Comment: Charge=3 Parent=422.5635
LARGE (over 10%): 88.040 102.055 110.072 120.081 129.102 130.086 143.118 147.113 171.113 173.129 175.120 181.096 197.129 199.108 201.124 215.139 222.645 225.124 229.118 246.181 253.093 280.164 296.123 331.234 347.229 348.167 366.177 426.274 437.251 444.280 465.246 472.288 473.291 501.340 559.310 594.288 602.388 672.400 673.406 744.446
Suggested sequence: HDIVEIDPTVK (prob. 99%)
Molecular formula: C56H92N14O19 | Monoisotopic mass: 1264.6663 Da | From protein: Nucleolar protein 16 (CELE_F49E2.5, A0A4V0IKJ7) | Protein positions: 1185-1195 | Species: Caenorhabditis elegans | Neutral mass: 1264.669 Da | Order taken from the database: H1-D2
Peak labels: 88.040: D immonium | 102.055: E immonium | 110.072: H immonium | 129.102: y1-H2O+ | 130.086: y1-NH3+ | 147.113: y1+ | 171.113: internal-PT-CO | 173.129: internal-TV-CO | 181.096: internal-PT-H2O | 199.108: internal-PT | 201.124: internal-TV | 222.645: y4++ | 229.118: internal-DI | 246.181: y2+ | 253.093: b2+ | 347.229: y3+ | 348.167: b3-H2O+ | 366.177: b3+ | 426.274: y4-H2O+ | 437.251: a4+ | 444.280: y4+ | 465.246: b4+ | 559.310: y5+ | 594.288: b5+ | 672.400: y6+

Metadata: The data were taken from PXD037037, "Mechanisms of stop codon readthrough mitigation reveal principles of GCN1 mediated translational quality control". Species listed for the study: Caenorhabditis elegans and Homo sapiens. The peptides result from digestion with trypsin. Fragmentation was carried out by HCD, with Q Exactive HF as the instrument.